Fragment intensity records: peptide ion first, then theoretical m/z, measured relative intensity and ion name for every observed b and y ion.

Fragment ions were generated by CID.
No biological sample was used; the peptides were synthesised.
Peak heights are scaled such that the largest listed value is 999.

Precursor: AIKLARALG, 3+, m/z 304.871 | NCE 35
BEGIN PEAKS
  m/z=157.115; y=280; ion=b3^2+
  m/z=185.128; y=130; ion=b2
  m/z=189.123; y=30; ion=y2
  m/z=249.176; y=60; ion=b5^2+
  m/z=260.160; y=10; ion=y3
  m/z=313.223; y=60; ion=b3
  m/z=327.227; y=180; ion=b6^2+
  m/z=362.745; y=90; ion=b7^2+
  m/z=364.742; y=999; ion=y7^2+
  m/z=416.262; y=40; ion=y4
  m/z=419.287; y=549; ion=b8^2+
  m/z=421.285; y=430; ion=y8^2+
  m/z=426.307; y=10; ion=b4
  m/z=487.299; y=20; ion=y5
  m/z=653.446; y=30; ion=b6
END PEAKS

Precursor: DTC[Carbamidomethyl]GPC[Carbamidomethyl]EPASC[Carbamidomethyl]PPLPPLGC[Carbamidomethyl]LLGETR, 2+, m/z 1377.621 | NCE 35
BEGIN PEAKS
  m/z=462.231; y=30; ion=y4
  m/z=575.315; y=20; ion=y5
  m/z=688.399; y=20; ion=y6
  m/z=820.260; y=60; ion=b7
  m/z=848.429; y=20; ion=y7
  m/z=905.451; y=50; ion=y8
  m/z=967.995; y=10; ion=y18^2+
  m/z=988.350; y=40; ion=b9
  m/z=1075.382; y=50; ion=b10
  m/z=1115.588; y=40; ion=y10
  m/z=1161.058; y=60; ion=y21^2+
  m/z=1189.569; y=100; ion=y22^2+
  m/z=1212.641; y=999; ion=y11
  m/z=1235.413; y=250; ion=b11
  m/z=1269.584; y=50; ion=y23^2+
  m/z=1320.108; y=20; ion=y24^2+
  m/z=1325.725; y=10; ion=y12
  m/z=1332.465; y=10; ion=b12
  m/z=1422.777; y=40; ion=y13
  m/z=1519.830; y=569; ion=y14
  m/z=1542.602; y=260; ion=b14
  m/z=1679.861; y=80; ion=y15
  m/z=1766.893; y=60; ion=y16
  m/z=1849.792; y=10; ion=b17
  m/z=1934.983; y=130; ion=y18
END PEAKS

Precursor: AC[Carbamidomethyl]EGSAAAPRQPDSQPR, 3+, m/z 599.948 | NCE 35
BEGIN PEAKS
  m/z=232.075; y=70; ion=b2
  m/z=361.118; y=40; ion=b3
  m/z=418.139; y=10; ion=b4
  m/z=487.262; y=40; ion=y4
  m/z=505.171; y=10; ion=b5
  m/z=540.781; y=140; ion=y9^2+
  m/z=576.208; y=180; ion=b6
  m/z=611.818; y=180; ion=y11^2+
  m/z=647.245; y=170; ion=b7
  m/z=690.853; y=100; ion=y13^2+
  m/z=699.342; y=10; ion=y6
  m/z=718.282; y=40; ion=b8
  m/z=719.363; y=460; ion=y14^2+
  m/z=783.885; y=999; ion=y15^2+
END PEAKS

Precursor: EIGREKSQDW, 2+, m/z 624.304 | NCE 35
BEGIN PEAKS
  m/z=205.097; y=60; ion=y1
  m/z=320.124; y=110; ion=y2
  m/z=448.183; y=60; ion=y3
  m/z=456.257; y=140; ion=b4
  m/z=464.746; y=150; ion=b8^2+
  m/z=474.730; y=20; ion=y7^2+
  m/z=503.241; y=10; ion=y8^2+
  m/z=522.259; y=999; ion=b9^2+
  m/z=535.215; y=30; ion=y4
  m/z=559.783; y=40; ion=y9^2+
  m/z=585.299; y=30; ion=b5
  m/z=713.394; y=30; ion=b6
  m/z=792.352; y=20; ion=y6
  m/z=800.426; y=260; ion=b7
  m/z=928.485; y=130; ion=b8
  m/z=1005.475; y=10; ion=y8
  m/z=1043.512; y=50; ion=b9
END PEAKS

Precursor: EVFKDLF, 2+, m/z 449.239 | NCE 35
BEGIN PEAKS
  m/z=166.086; y=999; ion=y1
  m/z=229.118; y=113; ion=b2
  m/z=252.644; y=28; ion=b4^2+
  m/z=261.650; y=28; ion=y4^2+
  m/z=279.170; y=478; ion=y2
  m/z=335.184; y=169; ion=y5^2+
  m/z=366.700; y=141; ion=b6^2+
  m/z=376.187; y=42; ion=b3
  m/z=384.718; y=70; ion=y6^2+
  m/z=394.197; y=239; ion=y3
  m/z=504.282; y=42; ion=b4
  m/z=522.292; y=239; ion=y4
  m/z=669.361; y=239; ion=y5
  m/z=732.393; y=281; ion=b6
END PEAKS

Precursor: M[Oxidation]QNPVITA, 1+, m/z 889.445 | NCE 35
BEGIN PEAKS
  m/z=276.101; y=30; ion=b2
  m/z=390.144; y=110; ion=b3
  m/z=487.197; y=20; ion=b4
  m/z=500.308; y=150; ion=y5
  m/z=586.265; y=290; ion=b5
  m/z=614.351; y=50; ion=y6
  m/z=699.349; y=999; ion=b6
  m/z=800.397; y=450; ion=b7
END PEAKS